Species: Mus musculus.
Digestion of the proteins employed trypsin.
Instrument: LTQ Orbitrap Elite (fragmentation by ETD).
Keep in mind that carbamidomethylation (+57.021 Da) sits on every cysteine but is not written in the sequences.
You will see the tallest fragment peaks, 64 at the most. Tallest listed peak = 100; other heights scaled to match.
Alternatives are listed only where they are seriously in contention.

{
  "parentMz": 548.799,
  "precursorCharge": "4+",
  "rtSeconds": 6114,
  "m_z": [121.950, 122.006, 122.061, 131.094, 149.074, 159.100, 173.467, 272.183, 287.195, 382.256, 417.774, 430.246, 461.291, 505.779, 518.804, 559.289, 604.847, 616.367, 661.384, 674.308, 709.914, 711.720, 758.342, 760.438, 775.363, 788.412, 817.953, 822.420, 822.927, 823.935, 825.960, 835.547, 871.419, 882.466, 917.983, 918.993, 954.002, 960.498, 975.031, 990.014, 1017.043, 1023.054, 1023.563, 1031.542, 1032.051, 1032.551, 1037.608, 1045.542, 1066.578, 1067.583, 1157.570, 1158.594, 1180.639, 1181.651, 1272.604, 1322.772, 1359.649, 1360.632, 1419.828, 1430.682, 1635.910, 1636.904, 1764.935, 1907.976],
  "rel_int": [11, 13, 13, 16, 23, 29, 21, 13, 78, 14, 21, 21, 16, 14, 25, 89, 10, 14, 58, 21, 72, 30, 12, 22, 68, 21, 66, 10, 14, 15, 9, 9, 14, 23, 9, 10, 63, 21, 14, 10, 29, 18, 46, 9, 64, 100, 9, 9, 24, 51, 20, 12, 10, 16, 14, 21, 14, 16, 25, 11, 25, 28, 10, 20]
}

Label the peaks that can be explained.
131.094	z1
149.074	c1
287.195	z2
382.256	z6²⁺
417.774	z7²⁺
430.246	c4
461.291	z8²⁺
518.804	z9²⁺
559.289	c5
604.847	z11²⁺
709.914	z13²⁺
760.438	z14²⁺
775.363	c7
817.953	z15²⁺
835.547	z7+H
882.466	z16²⁺
917.983	z17²⁺
954.002	c18²⁺
1023.054	z19²⁺
1032.051	c19²⁺
1032.551	c19²⁺ 13C
1037.608	z9+H
1272.604	c12
1359.649	c13
1419.828	z13+H
1430.682	c14
1635.910	z15+H
1636.904	z15+H 13C
1764.935	z16+H

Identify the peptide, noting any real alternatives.
- MLPAEDTLPATDSALILHRK, 99%

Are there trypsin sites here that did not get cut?
It contains 1, located after R19.